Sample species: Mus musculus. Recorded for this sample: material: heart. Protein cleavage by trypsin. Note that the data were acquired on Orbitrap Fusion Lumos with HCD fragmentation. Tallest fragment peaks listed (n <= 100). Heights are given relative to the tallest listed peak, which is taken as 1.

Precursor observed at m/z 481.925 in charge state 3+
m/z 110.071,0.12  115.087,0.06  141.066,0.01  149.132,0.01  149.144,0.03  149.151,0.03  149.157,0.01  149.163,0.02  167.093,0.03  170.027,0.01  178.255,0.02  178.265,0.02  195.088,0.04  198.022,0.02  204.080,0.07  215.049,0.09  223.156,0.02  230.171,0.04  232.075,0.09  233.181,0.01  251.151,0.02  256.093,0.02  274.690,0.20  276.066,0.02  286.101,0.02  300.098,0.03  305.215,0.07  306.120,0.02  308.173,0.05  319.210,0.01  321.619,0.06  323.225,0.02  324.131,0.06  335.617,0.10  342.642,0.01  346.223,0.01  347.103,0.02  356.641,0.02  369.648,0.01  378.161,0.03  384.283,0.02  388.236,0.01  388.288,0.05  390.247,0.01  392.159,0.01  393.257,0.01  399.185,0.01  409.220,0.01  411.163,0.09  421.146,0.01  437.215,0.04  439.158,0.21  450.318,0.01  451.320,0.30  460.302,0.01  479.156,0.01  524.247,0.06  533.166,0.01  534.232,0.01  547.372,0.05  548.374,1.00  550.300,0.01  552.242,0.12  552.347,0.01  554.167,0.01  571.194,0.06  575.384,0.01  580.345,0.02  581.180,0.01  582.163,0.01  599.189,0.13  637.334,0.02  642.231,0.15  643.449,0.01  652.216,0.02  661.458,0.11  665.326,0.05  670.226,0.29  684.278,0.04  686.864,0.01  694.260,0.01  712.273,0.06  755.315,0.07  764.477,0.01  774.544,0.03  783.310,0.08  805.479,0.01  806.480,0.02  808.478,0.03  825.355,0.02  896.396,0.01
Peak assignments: {"y1": 451.320, "y2": 548.374, "y2++": 274.690, "y3": 661.458, "y4": 774.544, "y9++": 686.864, "b2": 232.075, "b3": 347.103, "b5": 533.166, "b6": 670.226, "b6++": 335.617, "b7": 783.310, "b7++": 392.159, "b8": 896.396, "y3-H2O": 643.449, "b6-H2O": 652.216, "a2": 204.080, "a6": 642.231, "a7": 755.315, "int GH-CO": 167.093, "int GH": 195.088, "int HI-CO": 223.156, "int HI": 251.151, "int C[+57.0215]D": 276.066, "int EGH-H2O": 306.120, "int GHI": 308.173, "int EGH": 324.131, "int EGHI": 437.215, "int DEGH": 439.158, "imm H": 110.071, "tag ion": 305.215}
Possible sequences: {"AC[+57.0215]DEGHIIPK[+304.2071]": "confident, 99%"}
Elemental formula: C56[13C]7H103N15[15N]2O19S | Calculated mass: 1442.7512 Da | Explained intensity: 66% | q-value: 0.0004 | Protein match: Isovaleryl-CoA dehydrogenase, mitochondrial (Ivd, Q9JHI5) | Position in protein: 347-356 | Taxon: Mus musculus | Observed mass: 1442.753 Da | Residues whose order the peaks leave open: E4-G5